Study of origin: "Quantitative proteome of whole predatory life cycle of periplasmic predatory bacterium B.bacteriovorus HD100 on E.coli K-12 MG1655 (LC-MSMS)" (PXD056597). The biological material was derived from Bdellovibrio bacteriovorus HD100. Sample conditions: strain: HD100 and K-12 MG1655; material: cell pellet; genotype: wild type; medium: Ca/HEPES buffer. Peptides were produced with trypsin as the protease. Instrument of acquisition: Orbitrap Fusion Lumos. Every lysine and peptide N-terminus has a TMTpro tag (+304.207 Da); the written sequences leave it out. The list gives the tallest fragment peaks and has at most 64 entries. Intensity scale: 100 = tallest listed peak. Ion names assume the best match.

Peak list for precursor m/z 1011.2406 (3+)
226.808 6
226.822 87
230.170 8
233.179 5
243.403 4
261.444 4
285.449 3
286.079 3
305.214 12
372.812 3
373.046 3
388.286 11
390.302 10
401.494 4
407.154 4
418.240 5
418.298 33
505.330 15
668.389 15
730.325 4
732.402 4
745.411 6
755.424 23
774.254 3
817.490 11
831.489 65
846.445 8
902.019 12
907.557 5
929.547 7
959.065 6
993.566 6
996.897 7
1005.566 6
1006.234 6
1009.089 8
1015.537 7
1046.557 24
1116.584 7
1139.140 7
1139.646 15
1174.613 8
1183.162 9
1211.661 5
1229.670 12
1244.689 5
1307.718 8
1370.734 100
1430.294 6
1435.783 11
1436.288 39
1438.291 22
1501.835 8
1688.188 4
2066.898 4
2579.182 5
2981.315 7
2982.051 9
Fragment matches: y4 418.24, y8 732.40, y9 +N 846.45, y11 +SL 1046.56, y12 +Q 1174.61, y14 +PV 1370.73, y15^2+ +K 902.02, y17^2+ +TL 1009.09, y19^2+ +PY 1139.14, b1 +I 418.30, b2 +S 505.33, b3 +Y 668.39, b4 +S 755.42, b6 +PY 1015.54, b7 +T 1116.58, b8 +L 1229.67, b9^2+ +K 831.49, b11^2+ +PV 929.55, b8-18 1211.66, a1 390.30, parent-17^3+ 1005.57, int. PYTLK 907.56, cleaved tag 305.21, y19^2+ isotope 1139.65
Proposed sequence: ISYSPYTLKPVQSLNAATAATAR
Confidence: 0.99
Alternatives: none
Modified residues: only the fixed ones; Molecular formula: C124[13C]14H225N31[15N]4O40; Calculated mass: 3030.6999 Da; Mass error: +0.0 ppm; Explained intensity: 56%; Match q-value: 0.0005; Protein match: o-succinylbenzoate synthase (menC, Q6MQC7); Measured neutral mass: 3030.700 Da; Order not shown by the fragments: P5-Y6, P10-V11, S13-L14, A16-A19, A20-R23